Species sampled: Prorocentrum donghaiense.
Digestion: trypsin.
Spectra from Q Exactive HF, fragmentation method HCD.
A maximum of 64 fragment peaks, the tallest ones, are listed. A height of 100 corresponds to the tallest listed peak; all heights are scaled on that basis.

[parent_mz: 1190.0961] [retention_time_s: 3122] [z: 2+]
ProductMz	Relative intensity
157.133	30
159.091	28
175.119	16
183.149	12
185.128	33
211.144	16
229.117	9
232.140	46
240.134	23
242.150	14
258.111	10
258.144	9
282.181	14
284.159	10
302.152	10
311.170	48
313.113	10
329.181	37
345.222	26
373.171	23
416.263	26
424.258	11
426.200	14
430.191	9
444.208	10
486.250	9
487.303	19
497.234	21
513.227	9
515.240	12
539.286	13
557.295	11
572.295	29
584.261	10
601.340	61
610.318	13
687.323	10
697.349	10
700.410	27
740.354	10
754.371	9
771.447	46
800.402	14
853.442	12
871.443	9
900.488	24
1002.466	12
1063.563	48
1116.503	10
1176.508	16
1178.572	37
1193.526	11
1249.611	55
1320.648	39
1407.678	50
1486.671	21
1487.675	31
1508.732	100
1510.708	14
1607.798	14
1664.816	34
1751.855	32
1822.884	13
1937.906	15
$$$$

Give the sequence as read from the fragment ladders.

With a charge of 2+, the precursor at m/z 1190.0961 amounts to 2378.178 Da as a neutral molecule.

In the y series, reading runs from the C-terminus and begins at water plus a proton (19.018):
y1 175.119: +156.101 = R
y2 232.140: +57.021 = G
y3 345.222: +113.082 = L/I
y4 416.263: +71.041 = A
y5 487.303: +71.040 = A
y6 601.340: +114.037 = N
y7 700.410: +99.070 = V
y8 771.447: +71.037 = A
y9 900.488: +129.041 = E
y10 1063.563: +163.075 = Y
y11 1178.572: +115.009 = D
y12 1249.611: +71.039 = A
y13 1320.648: +71.037 = A
y14 1407.678: +87.030 = S
y15 1508.732: +101.054 = T
y16 1607.798: +99.066 = V
y17 1664.816: +57.018 = G
y18 1751.855: +87.039 = S
y19 1822.884: +71.029 = A
y20 1937.906: +115.022 = D
Delta (MH+ - last y): 441.28 = a gap of unknown composition

Start at 1.007 (a proton) and follow the b series from the N-terminus:
b2 185.128: +184.121 = possibly A + L/I
b3 242.150: +57.022 = G
b4 329.181: +87.031 = S
b6 557.295: +228.114 = possibly D + L/I, or E + V
b(n) 871.443: +314.148 = possibly Q + W

b 329.181 plus y 1937.906 differs from the neutral mass plus two protons by 113.11 = L/I

What the steps support is <184.121>GSLDASGVTSAADYEAVNAALGR; they leave the rest open. Leu and Ile weigh the same, so both are written L.

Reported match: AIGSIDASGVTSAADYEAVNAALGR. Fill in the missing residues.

AI accounts for the 184.121 gap (calc. 184.121).
Total: 2378.171 Da calculated, 2378.178 Da from the precursor.

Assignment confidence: 99%
Peak annotations: 175.119 = y1, 232.140 = y2, 345.222 = y3, 416.263 = y4, 487.303 = y5, 601.340 = y6, 700.410 = y7, 771.447 = y8, 900.488 = y9, 1063.563 = y10, 1178.572 = y11, 1249.611 = y12, 1320.648 = y13, 1407.678 = y14, 1508.732 = y15, 1607.798 = y16, 1664.816 = y17, 1751.855 = y18, 1822.884 = y19, 1937.906 = y20, 185.128 = b2, 242.150 = b3, 329.181 = b4, 557.295 = b6, 871.443 = b10, 311.170 = b4-H2O, 424.258 = b5-H2O, 539.286 = b6-H2O, 610.318 = b7-H2O, 697.349 = b8-H2O, 754.371 = b9-H2O, 853.442 = b10-H2O, 157.133 = a2, 229.117 = int ID, 240.134 = int IGS-H2O, 258.144 = int IGS, 373.171 = int GSID